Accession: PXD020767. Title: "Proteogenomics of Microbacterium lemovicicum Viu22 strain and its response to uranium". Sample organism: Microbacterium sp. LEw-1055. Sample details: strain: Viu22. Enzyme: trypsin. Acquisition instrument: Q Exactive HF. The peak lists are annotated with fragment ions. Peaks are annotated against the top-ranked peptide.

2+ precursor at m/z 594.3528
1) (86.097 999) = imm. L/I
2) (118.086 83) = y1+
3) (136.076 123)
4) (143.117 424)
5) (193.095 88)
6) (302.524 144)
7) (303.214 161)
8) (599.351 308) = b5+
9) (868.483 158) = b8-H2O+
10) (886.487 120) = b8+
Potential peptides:
1. RIESIVSTLAV (confidence 0.90)
PTMs: none
Elemental formula: C52H94N14O17
Calculated mass: 1186.6921 Da
Mass error: -0.9 ppm
Bond coverage: 3 of 10